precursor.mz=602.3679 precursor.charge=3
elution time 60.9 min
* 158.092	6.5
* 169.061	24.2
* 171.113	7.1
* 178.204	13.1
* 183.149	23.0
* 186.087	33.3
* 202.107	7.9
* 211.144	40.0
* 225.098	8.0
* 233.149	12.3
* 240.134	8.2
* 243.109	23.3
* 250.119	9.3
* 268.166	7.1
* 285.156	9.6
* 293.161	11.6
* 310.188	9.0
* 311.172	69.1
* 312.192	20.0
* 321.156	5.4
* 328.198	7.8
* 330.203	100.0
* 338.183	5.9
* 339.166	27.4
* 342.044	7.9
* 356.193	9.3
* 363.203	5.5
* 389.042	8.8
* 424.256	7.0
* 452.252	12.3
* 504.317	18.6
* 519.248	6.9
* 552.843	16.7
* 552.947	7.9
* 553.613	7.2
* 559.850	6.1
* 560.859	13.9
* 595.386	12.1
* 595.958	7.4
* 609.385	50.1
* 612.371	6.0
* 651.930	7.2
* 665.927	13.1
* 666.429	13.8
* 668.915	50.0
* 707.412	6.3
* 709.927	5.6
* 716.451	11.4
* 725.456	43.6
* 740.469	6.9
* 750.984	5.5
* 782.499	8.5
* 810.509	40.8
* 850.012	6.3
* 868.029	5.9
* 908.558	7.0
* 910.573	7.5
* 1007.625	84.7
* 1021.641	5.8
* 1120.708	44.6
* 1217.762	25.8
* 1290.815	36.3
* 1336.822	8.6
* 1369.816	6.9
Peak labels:
a2 158.09
b2-NH3 169.06
b2 186.09
b3-H2O 225.10
y2 233.15
b3 243.11
int LPG 268.17
int NGI 285.16
y3-H2O 312.19
a4 328.20
y3 330.20
b4-H2O 338.18
b4-NH3 339.17
b4 356.19
b9-NH3^2 424.26
b5-NH3 452.25
y13^2 668.92
y14-H2O^2 716.45
y14^2 725.46
y16^2 810.51
y13 1336.82
Matches:
1. ANGILPGIKVDKGLVPLT [low]
2. ANGIIPGIKVDKGLVPLT [low]

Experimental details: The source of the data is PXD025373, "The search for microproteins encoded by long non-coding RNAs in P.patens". The origin of the sample is Physcomitrium patens. Sample details: material: gametophore; extract: endogenous peptides. No protease digestion was performed before the peptides were measured. Instrument = Q Exactive HF; fragmentation = HCD.